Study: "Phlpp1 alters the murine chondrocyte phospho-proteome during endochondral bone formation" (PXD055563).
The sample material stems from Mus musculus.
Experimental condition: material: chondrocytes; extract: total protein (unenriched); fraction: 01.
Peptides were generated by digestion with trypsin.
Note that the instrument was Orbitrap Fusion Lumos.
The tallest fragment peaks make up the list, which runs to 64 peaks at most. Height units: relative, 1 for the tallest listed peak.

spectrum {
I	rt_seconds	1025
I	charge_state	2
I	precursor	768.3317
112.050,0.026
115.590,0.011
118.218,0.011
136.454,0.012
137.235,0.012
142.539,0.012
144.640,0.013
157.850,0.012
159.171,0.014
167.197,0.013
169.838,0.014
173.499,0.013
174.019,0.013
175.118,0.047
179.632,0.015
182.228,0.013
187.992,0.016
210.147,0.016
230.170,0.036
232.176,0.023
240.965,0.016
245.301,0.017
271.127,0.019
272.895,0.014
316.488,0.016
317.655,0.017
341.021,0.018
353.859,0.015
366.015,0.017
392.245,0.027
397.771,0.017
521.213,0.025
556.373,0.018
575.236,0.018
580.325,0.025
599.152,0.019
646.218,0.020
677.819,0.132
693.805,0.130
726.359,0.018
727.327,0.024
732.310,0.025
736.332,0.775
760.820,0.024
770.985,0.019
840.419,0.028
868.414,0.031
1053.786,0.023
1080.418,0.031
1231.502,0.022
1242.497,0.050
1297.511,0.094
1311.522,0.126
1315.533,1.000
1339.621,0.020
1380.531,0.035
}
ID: [+304.2071]-SSTC[+57.0215]QM[+15.9949]C[+57.0215]GER (high)
Modifications: a TMTpro tag on the N-terminus, carbamidomethylation on C4, oxidation on M6 and carbamidomethylation on C7
Formula: C51[13C]7H99N17[15N]2O23S3
Monoisotopic mass: 1534.6499 Da
Precursor error: -0.7 ppm
Share of listed intensity explained: 31%
Bond coverage: 5 of 9
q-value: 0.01
Source protein: Tetraspanin-31 (Tspan31, Q9CQ88)
Precursor neutral mass: 1534.649 Da
Residues the ladder does not order: S2-T3, C4-Q5, C7-E9
Matched peaks: 175.118 y1; 392.245 b1; 521.213 y4; 580.325 b3; 732.310 y6-CH4SO; 736.332 precursor-CH4SO++; 840.419 a5; 868.414 b5; 1080.418 y9-CH4SO